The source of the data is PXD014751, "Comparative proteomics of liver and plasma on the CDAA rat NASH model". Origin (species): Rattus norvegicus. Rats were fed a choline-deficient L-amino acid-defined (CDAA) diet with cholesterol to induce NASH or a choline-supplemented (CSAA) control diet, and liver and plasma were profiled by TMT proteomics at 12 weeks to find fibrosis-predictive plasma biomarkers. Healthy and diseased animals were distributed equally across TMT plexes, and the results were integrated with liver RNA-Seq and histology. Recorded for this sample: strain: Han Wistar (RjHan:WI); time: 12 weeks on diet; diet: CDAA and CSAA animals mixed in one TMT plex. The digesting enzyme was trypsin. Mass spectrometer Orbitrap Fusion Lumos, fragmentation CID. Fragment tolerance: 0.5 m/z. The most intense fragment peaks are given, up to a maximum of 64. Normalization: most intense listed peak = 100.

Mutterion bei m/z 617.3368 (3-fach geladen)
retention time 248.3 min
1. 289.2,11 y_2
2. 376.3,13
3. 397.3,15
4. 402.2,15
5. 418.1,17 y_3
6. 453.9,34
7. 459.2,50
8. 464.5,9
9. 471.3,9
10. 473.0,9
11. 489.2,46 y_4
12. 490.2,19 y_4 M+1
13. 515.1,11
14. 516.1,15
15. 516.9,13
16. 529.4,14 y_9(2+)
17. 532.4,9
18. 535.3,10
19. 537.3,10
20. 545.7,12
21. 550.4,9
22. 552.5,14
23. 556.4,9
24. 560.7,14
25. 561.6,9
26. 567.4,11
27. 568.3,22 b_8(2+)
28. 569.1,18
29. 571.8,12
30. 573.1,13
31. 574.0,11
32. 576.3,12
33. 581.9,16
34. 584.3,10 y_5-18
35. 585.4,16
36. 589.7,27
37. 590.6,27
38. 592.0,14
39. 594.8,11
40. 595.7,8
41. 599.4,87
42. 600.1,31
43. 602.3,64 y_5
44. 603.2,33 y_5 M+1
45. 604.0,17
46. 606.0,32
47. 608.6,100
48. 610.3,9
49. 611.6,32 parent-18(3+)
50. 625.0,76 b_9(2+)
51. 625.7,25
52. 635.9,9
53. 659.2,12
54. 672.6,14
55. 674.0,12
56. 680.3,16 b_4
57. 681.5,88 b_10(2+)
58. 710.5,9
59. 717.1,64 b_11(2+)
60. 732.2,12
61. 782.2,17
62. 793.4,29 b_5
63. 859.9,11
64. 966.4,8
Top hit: [TMT6plex]-TFMALLDNLLAENR
Match probability: 99%
Next best: none in contention
Modified residues: a TMT 6/10/11-plex tag on the N-terminus; Molecular formula: C79[13C]4H137N20[15N]O24S; Calculated mass: 1848.9971 Da; Precursor mass error: -4.6 ppm; Explained intensity: 38%; Backbone bonds with an ion: 7 of 13; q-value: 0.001; Protein match: Cytochrome P450 2D1 (Cyp2d1, P10633); Position in protein: 249-262; Species: Rattus norvegicus; Neutral mass: 1848.989 Da; Order not fixed by the main ion series: T1-A4, L6-N8, N13-R14